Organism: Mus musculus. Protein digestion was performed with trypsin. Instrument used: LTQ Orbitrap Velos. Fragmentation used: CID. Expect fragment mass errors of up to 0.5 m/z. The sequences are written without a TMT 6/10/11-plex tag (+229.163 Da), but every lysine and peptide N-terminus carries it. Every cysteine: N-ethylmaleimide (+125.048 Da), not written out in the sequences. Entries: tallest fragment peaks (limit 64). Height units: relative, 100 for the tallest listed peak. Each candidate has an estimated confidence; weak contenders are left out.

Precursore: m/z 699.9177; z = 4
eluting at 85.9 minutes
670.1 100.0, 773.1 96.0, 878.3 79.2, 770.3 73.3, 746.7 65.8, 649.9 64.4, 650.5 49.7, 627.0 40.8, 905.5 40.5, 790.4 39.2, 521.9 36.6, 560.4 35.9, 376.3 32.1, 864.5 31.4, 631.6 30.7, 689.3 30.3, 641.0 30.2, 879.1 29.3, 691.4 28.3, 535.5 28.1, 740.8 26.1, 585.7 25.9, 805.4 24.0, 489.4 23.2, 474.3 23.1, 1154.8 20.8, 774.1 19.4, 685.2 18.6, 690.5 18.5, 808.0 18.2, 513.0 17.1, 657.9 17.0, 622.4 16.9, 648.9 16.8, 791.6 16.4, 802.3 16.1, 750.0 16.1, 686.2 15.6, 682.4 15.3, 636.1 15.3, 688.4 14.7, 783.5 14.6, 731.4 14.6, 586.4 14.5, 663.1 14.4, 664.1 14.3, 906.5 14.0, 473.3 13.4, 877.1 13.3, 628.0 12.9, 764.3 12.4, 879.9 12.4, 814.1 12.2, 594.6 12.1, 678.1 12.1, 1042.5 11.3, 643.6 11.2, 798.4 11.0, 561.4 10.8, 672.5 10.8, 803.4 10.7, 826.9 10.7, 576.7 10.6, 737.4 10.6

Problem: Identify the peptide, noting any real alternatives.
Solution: {"RLLTSGIVTQVFPLHDTEALK": "99%"}

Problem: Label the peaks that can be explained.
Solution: y1 at 376.3 | y2 at 489.4 | y3 at 560.4 | y4 at 689.3 | y5 at 790.4 | y6 at 905.5 | y7 at 1042.5 | y7++ at 521.9 | y9++ at 627.0 | y11++ at 750.0 | y12++ at 814.1 | y13++ at 864.5 | b8++ at 535.5 | b10++ at 649.9 | b12++ at 773.1 | b14++ at 878.3 | b15+++ at 631.6 | b16+++ at 670.1 | b18+++ at 746.7 | b19++ at 1154.8 | b19+++ at 770.3 | y4-NH3 at 672.5 | b5-NH3 at 783.5 | b10-H2O++ at 641.0 | y3 13C at 561.4 | y6 13C at 906.5

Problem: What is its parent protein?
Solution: Anoctamin-10 (Ano10, Q8BH79), residues 160 to 180.

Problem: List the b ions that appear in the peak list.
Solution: b8, b10, b12, b14, b15, b16, b18 and b19.